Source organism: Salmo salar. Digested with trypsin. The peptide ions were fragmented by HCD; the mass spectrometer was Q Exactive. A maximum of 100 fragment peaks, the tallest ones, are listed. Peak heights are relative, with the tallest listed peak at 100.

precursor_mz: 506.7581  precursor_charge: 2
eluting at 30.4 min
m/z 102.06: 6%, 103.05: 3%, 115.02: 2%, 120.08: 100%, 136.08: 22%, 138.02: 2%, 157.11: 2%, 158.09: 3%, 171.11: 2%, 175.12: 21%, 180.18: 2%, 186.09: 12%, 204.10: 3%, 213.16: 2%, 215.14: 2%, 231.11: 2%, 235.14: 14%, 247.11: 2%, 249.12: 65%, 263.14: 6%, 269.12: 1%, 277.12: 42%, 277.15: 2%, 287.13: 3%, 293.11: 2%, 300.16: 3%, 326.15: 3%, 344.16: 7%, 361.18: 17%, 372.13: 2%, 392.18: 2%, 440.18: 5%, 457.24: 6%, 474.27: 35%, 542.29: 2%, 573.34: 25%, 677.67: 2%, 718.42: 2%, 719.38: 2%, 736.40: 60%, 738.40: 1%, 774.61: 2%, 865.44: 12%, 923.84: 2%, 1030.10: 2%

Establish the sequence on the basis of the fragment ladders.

The precursor m/z of 506.7581 at charge 2+ translates to a neutral mass of 1011.502 Da.

y ions: C-terminus first, starting mass water plus a proton (19.018):
y1 175.12: +156.10 = R
y? 361.18: +186.06 = a gap that may be W, or A + D, or E + G (this step gives no order)
y? 474.27: +113.09 = L/I
y? 573.34: +99.07 = V
y? 736.40: +163.06 = Y
y? 865.44: +129.04 = E
Whole peptide (MH+) minus the last y ion: 147.07 = F

b series, N-terminal residue first, counted from a proton (1.007):
b2 277.12: +276.11 = a gap that may be E + F (this step gives no order)
b3 440.18: +163.06 = Y

Combined: FEYVL<gap 186.06>R. These steps give only the mass of each gap. Each L may be isoleucine.

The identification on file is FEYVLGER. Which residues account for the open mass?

GE accounts for the 186.06 gap (calc. 186.064).
Total: 1011.503 Da calculated, 1011.502 Da from the precursor.

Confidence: firm, 99%
Matched peaks: 120.08 (Imm-F), 249.12 (a(2)), 736.40 (y(6)), 277.12 (b(2)), 474.27 (y(4)), 573.34 (y(5)), 136.08 (Imm-Y), 175.12 (y(1)), 361.18 (y(3)), 235.14 (internal YV-CO), 865.44 (y(7)), 344.16 (y(3)-NH3), 102.06 (Imm-E), 457.24 (y(4)-NH3), 263.14 (internal YV), 440.18 (b(3)), 158.09 (y(1)-NH3), 300.16 (internal LGE), 287.13 (y(2)-NH3), 213.16 (internal VL), 171.11 (internal LG), 157.11 (y(1)-H2O), 293.11 (internal EY), 392.18 (internal EYV), 719.38 (y(6)-NH3)